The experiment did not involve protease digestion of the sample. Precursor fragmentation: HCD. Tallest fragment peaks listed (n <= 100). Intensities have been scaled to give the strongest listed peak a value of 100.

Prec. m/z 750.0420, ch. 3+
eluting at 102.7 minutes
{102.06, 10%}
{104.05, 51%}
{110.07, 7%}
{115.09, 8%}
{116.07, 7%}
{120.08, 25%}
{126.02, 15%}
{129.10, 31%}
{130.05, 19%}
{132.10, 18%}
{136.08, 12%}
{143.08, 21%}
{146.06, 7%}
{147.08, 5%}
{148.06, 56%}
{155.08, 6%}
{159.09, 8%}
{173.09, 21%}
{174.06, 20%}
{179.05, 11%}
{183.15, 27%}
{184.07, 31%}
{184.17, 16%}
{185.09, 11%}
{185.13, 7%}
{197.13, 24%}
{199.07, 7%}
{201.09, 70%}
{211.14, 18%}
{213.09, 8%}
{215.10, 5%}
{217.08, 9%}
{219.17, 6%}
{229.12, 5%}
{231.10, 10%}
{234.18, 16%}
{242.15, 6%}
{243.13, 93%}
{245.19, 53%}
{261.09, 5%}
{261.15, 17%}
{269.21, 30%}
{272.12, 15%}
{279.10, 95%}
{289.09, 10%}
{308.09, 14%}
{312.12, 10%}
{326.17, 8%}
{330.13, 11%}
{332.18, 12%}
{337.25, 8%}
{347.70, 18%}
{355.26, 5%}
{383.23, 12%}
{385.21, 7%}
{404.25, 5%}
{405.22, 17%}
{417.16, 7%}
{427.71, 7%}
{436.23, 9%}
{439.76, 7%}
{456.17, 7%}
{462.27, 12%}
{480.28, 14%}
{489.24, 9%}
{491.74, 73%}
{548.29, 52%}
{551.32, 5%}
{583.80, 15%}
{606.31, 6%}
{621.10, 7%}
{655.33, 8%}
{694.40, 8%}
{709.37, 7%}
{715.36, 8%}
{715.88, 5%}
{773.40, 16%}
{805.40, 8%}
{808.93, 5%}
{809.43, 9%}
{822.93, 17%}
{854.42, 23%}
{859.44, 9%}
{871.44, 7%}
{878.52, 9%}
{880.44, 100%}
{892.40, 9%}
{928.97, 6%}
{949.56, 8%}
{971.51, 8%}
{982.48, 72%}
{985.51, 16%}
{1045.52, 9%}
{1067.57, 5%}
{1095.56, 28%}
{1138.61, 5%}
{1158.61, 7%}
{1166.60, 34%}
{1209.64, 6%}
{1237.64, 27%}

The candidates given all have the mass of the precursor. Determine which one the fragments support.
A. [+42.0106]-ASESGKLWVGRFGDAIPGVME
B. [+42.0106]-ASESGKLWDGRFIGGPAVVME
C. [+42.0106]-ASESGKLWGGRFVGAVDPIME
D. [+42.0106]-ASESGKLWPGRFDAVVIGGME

Option C.

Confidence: 99%
Peak identities:
m/z 880.44: b17++
m/z 279.10: y2
m/z 201.09: b2
m/z 148.06: y1
m/z 104.05: immonium M
m/z 120.08: immonium F
m/z 173.09: a2
m/z 130.05: y1-H2O
m/z 822.93: b16++
m/z 773.40: b15++
m/z 985.51: b19++
m/z 330.13: b3
m/z 102.06: immonium E
m/z 312.12: b3-H2O
m/z 489.24: y4
m/z 159.09: immonium W
m/z 715.36: b7
m/z 326.17: internal DPI
m/z 417.16: b4
m/z 709.37: b13++
m/z 871.44: b17-H2O++
m/z 456.17: b5-H2O
m/z 928.97: b18++
m/z 261.09: y2-H2O